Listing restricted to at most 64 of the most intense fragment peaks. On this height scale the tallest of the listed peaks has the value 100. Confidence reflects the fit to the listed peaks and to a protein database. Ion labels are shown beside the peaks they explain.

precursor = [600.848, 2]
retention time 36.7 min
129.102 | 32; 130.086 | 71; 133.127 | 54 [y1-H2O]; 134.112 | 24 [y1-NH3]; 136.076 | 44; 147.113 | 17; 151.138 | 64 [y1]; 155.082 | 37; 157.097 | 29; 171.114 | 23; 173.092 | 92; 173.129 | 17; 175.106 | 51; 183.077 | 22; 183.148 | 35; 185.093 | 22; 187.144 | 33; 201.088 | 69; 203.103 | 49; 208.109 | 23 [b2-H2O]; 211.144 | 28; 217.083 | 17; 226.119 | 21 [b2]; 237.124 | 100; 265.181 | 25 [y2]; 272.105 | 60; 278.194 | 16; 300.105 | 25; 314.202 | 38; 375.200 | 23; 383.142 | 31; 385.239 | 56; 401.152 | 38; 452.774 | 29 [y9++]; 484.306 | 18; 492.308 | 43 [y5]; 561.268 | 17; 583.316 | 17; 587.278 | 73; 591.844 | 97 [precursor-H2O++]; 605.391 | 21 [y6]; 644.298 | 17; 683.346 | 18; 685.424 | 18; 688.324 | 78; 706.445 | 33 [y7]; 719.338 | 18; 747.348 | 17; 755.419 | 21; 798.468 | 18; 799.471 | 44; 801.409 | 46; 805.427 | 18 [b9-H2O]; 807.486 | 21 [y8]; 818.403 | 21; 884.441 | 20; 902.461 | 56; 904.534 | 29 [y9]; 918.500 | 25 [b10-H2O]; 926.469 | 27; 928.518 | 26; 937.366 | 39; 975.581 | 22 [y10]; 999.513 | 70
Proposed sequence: QPAPTTIGGLNK(+4)
Confidence in the match: 0.99
Not ruled out: none found
Monoisotopic mass: 1199.6812 Da | Share of listed intensity explained: 24% | Cleavages seen: 8 of 11 | From protein: Microtubule-associated protein 4 (MAP4, P27816) | Location: 727-738 | Protein's organism: Homo sapiens | Measured neutral mass: 1199.681 Da

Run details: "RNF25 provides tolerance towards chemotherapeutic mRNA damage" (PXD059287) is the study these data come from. Sample: Homo sapiens. Recorded for this sample: strain: HAP1; material: cells; dose: 5 µM; time: 4 hours; extract: diGly (ubiquitin remnant) peptide enrichment. Protein cleavage by trypsin. Data were collected with HCD fragmentation on Q Exactive Plus.